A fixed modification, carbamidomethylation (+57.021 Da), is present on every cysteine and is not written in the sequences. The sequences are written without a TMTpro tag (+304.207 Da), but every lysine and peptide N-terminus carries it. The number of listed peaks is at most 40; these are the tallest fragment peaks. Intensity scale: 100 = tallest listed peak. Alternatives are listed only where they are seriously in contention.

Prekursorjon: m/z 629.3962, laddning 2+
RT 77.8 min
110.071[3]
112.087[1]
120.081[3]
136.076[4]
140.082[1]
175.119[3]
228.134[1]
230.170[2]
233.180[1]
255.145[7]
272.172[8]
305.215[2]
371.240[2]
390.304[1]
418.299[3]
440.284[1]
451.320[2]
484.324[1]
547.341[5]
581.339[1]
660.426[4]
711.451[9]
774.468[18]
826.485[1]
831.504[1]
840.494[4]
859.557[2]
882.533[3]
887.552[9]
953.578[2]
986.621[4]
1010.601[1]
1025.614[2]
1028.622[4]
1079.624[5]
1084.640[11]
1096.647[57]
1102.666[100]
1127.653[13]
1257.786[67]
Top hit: LELNIVPR
Assignment confidence: firm
Calculated mass: 1256.7777 Da | Precursor error: +0.1 ppm | Cleavages seen: 7 of 7 | Protein match: Phosphatidylinositol 4-kinase type 2-alpha (Pi4k2a, Q99M64) | Residues whose order the peaks leave open: none
Fragment ions: 112.087 imm. R-NH3, 175.119 y1, 255.145 y2-NH3, 272.172 y2, 305.215 tag ion, 371.240 y3, 390.304 a1, 418.299 b1, 440.284 internal LNIV, 484.324 y4, 547.341 b2, 581.339 y5-NH3, 660.426 b3, 711.451 y6, 774.468 b4, 840.494 y7, 859.557 a5, 887.552 b5, 986.621 b6, 1257.786 prec

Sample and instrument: Sampled organism(s): Rattus norvegicus. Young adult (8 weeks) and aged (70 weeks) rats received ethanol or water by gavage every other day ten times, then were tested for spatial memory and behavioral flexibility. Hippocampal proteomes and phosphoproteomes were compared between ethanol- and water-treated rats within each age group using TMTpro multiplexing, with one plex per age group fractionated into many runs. The sample: material: hippocampus; time: young adult (8 weeks old at start); tmt mix: ethanol gavage and water gavage rats; fraction: 10. Protein digestion was performed with trypsin. The mass spectrometer used for acquisition was Q Exactive HF.